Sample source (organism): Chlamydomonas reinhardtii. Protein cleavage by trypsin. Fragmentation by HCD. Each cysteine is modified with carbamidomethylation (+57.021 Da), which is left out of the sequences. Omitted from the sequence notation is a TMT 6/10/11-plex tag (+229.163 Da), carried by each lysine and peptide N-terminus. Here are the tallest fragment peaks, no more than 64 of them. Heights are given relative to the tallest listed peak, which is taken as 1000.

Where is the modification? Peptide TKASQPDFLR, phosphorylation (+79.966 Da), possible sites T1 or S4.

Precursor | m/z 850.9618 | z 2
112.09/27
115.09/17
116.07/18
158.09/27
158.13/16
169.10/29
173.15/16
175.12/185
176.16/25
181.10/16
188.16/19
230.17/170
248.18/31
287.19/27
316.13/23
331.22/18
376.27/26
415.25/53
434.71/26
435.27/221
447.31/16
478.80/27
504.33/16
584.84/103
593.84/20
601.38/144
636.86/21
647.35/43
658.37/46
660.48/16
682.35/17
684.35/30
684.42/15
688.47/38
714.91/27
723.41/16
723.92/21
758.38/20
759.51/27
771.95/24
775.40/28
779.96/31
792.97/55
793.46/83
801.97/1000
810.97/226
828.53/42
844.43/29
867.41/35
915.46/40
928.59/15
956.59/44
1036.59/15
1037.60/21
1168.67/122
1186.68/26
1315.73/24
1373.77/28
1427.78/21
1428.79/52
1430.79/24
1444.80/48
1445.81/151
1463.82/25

b1 at 331.22, b2 at 688.47 and b3 at 759.51 can be matched with the modification on S4, but not with it on T1. The site turns out to be S4: TKAS[Phospho]QPDFLR.

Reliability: high
Ion assignments: y1 (175.12), y3 (435.27), y5 (647.35), y6 (775.40), b1 (331.22), b2 (688.47), b3 (759.51), y1-NH3 (158.09), y6-NH3 (758.38), y7-H3PO4 (844.43), y8-H3PO4 (915.46), y9-H3PO4^2+ (636.86), b4-H3PO4 (828.53), b5-H3PO4 (956.59), b5-H3PO4^2+ (478.80), b7-H3PO4 (1168.67), b7-H3PO4^2+ (584.84), b8-H3PO4 (1315.73), b8-H3PO4^2+ (658.37), b9-H3PO4^2+ (714.91), a2 (660.48), precursor-H3PO4^2+ (801.97), R-NH3 immonium (112.09), cleaved tag (230.17)